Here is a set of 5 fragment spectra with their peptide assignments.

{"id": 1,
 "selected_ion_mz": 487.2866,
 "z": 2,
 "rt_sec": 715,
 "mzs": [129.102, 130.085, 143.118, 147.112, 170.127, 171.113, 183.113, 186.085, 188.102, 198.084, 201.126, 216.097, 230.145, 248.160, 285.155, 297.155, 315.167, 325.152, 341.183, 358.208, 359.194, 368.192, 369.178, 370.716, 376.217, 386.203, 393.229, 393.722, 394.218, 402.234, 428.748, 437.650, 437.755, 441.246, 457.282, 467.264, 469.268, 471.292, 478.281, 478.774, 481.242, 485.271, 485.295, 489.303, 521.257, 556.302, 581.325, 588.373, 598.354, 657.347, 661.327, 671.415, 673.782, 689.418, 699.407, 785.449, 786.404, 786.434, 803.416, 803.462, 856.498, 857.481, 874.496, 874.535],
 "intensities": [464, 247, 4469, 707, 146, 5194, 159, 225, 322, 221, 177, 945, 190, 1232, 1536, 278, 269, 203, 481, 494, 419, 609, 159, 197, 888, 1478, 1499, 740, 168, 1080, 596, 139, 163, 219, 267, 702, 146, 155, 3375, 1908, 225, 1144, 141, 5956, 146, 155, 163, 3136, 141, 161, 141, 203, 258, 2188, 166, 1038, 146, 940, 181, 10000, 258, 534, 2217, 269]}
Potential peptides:
  VANTVIQTK	secure
Monoisotopic mass: 972.5604 Da
Error: -1.8 ppm
Bond coverage: 8 of 8
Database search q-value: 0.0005
Order not shown by the fragments: none
Ions assigned:
- 147.112: y1 +K
- 248.160: y2 +T
- 376.217: y3 +Q
- 489.303: y4 +I
- 588.373: y5 +V
- 689.418: y6 +T
- 803.462: y7 +N
- 402.234: y7++
- 874.496: y8 +A
- 437.755: y8++
- 171.113: b2 +VA
- 285.155: b3 +N
- 386.203: b4 +T
- 485.271: b5 +V
- 598.354: b6 +I
- 129.102: y1-H2O
- 130.085: y1-NH3
- 358.208: y3-H2O
- 359.194: y3-NH3
- 471.292: y4-H2O
- 785.449: y7-H2O
- 786.434: y7-NH3
- 393.229: y7-H2O++
- 393.722: y7-NH3++
- 428.748: y8-H2O++
- 368.192: b4-H2O
- 369.178: b4-NH3
- 467.264: b5-H2O
- 581.325: b6-NH3
- 143.118: a2
- 478.281: precursor-H2O++
- 478.774: precursor-NH3++
- 186.085: internal AN
- 188.102: internal NT-CO
- 216.097: internal NT
- 297.155: internal NTV-H2O
- 315.167: internal NTV

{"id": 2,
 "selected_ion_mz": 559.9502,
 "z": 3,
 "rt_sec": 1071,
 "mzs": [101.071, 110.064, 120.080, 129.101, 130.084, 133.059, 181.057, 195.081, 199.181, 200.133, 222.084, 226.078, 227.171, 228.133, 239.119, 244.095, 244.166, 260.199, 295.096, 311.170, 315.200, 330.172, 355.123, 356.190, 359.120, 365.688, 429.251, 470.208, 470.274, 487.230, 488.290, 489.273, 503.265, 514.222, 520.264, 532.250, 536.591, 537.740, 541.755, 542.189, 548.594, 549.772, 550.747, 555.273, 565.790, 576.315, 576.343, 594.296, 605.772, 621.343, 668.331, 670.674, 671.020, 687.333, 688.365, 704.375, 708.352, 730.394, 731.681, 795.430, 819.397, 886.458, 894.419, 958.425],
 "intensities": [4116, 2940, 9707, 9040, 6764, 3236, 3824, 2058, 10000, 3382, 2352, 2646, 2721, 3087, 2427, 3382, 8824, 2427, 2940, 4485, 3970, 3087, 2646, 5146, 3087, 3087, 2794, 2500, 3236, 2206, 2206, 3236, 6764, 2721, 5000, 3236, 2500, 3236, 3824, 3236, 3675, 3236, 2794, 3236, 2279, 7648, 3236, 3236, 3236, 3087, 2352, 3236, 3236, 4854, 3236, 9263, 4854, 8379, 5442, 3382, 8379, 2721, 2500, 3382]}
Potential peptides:
  QNLFLNEDQFNAPK	secure
Monoisotopic mass: 1676.8158 Da
Error: +7.7 ppm
Bond coverage: 9 of 13
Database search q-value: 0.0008
Order not shown by the fragments: Q1-L3, L5-N6, P13-K14
Ions assigned:
- 244.166: y2 +PK
- 315.200: y3 +A
- 429.251: y4 +N
- 576.315: y5 +F
- 704.375: y6 +Q
- 819.397: y7 +D
- 356.190: b3 +QNL
- 503.265: b4 +F
- 730.394: b6 +LN
- 129.101: y1-H2O
- 130.084: y1-NH3
- 687.333: y6-NH3
- 101.071: a1
- 359.120: internal NED
- 488.290: internal NLFL
- 120.080: immonium F

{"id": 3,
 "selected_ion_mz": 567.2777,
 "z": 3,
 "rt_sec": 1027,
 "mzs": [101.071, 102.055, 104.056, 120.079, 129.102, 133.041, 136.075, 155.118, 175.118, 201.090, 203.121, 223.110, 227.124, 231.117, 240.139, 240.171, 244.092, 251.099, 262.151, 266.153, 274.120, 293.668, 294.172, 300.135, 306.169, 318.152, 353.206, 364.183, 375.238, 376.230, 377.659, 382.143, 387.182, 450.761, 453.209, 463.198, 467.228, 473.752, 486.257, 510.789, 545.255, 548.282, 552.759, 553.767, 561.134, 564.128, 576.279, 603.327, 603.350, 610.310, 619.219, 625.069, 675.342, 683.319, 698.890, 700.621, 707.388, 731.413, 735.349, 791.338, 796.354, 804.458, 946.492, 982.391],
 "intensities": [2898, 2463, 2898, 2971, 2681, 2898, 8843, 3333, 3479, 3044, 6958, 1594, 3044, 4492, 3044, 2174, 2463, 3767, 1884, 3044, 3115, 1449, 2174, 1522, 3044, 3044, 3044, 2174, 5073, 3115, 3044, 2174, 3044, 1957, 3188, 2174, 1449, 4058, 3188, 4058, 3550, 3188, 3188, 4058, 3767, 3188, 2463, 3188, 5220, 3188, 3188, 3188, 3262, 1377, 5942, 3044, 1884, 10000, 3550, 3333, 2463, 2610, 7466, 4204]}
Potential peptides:
  VMSYIC(cam)SQQDILSR	secure
Monoisotopic mass: 1698.8069 Da
Error: +2.6 ppm
Bond coverage: 10 of 13
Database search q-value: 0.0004
Order not shown by the fragments: V1-M2, S7-Q8, D10-I11
Ions assigned:
- 175.118: y1 +R
- 262.151: y2 +S
- 375.238: y3 +L
- 603.350: y5 +DI
- 731.413: y6 +Q
- 946.492: y8 +SQ
- 473.752: y8++
- 553.767: y9++ +C(cam)
- 610.310: y10++ +I
- 735.349: y12++ +SY
- 231.117: b2 +VM
- 318.152: b3 +S
- 293.668: y5-NH3++
- 545.255: y9-NH3++
- 683.319: y11-NH3++
- 300.135: b3-H2O
- 463.198: b4-H2O
- 576.279: b5-H2O
- 203.121: a2
- 382.143: internal MSY
- 101.071: immonium Q
- 136.075: immonium Y

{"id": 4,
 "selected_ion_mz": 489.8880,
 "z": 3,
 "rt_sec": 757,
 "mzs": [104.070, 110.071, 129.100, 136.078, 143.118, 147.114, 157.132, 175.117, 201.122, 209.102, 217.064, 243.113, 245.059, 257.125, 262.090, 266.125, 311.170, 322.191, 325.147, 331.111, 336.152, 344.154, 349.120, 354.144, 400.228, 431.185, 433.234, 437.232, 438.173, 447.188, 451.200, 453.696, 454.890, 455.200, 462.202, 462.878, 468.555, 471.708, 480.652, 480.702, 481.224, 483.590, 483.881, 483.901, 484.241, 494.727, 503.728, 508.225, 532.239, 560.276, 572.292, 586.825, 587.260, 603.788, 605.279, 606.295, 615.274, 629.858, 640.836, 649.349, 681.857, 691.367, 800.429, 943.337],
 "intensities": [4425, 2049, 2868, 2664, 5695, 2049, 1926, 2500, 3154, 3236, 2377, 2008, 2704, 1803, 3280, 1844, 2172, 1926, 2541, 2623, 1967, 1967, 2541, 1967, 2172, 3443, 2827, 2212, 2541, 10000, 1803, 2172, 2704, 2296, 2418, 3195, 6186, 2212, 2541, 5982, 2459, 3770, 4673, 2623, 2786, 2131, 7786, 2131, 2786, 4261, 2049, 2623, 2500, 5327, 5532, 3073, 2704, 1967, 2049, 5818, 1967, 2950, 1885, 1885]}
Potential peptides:
  M(ox)NSLLGC(cam)APHQHS	secure
Monoisotopic mass: 1466.6395 Da
Error: +1.8 ppm
Bond coverage: 7 of 12
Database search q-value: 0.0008
Order not shown by the fragments: M1-N2, G6-A8, H10-Q11, H12-S13
Ions assigned:
- 243.113: y2 +HS
- 508.225: y4 +HQ
- 605.279: y5 +P
- 447.188: y8++ +GC(cam)A
- 503.728: y9++ +L
- 560.276: y10++ +L
- 603.788: y11++ +S
- 262.090: b2 +M(ox)N
- 349.120: b3 +S
- 462.202: b4 +L
- 354.144: y3-NH3
- 587.260: y5-H2O
- 494.727: y9-H2O++
- 245.059: b2-NH3
- 331.111: b3-H2O
- 615.274: b6-NH3
- 468.555: precursor-CH4SO+++
- 483.881: precursor-H2O+++
- 110.071: immonium H

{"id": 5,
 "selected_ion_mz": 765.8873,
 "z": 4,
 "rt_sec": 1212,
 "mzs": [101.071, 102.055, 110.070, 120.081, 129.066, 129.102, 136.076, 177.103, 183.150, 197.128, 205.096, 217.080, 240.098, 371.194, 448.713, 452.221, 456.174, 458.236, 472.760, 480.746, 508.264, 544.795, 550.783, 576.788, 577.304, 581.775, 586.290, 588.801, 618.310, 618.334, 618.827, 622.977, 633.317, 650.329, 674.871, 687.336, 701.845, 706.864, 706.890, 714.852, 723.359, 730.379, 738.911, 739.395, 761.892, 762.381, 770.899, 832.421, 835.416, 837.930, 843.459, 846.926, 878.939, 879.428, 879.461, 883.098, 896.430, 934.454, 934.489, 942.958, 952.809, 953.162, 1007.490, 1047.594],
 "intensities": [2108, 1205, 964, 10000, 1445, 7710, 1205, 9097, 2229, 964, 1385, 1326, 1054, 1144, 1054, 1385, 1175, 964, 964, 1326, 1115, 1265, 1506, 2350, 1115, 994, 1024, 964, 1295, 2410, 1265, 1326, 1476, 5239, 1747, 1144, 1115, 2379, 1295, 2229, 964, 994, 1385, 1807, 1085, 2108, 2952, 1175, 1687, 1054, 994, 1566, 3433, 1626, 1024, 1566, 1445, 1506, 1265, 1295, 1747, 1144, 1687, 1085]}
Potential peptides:
  GFPIKEDFLEQSEQLFGAKPM(ox)SLTGM(ox)K	probable
Monoisotopic mass: 3059.4984 Da
Error: +7.1 ppm
Bond coverage: 12 of 26
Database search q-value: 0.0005
Order not shown by the fragments: G1-F2, P3-F8, G17-K19, P20-L23, T24-K27
Ions assigned:
- 452.221: y4
- 896.430: y8
- 448.713: y8++
- 576.788: y11++ +GAK
- 650.329: y12++ +F
- 706.864: y13++ +L
- 770.899: y14++ +Q
- 835.416: y15++ +E
- 878.939: y16++ +S
- 586.290: y16+++
- 942.958: y17++ +Q
- 1007.490: y18++ +E
- 952.809: y25+++
- 205.096: b2 +GF
- 934.454: b8
- 588.801: b10++ +LE
- 129.102: y1-H2O
- 832.421: y8-CH4SO
- 544.795: y11-CH4SO++
- 674.871: y13-CH4SO++
- 761.892: y14-H2O++
- 762.381: y14-NH3++
- 687.336: b12-H2O++
- 177.103: a2
- 129.066: internal GA
- 217.080: internal SE
- 371.194: internal LEQ
- 730.379: internal PIKEDF
- 101.071: immonium Q
- 102.055: immonium E
- 120.081: immonium F

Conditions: The protease here was trypsin. Ions fragmented via HCD.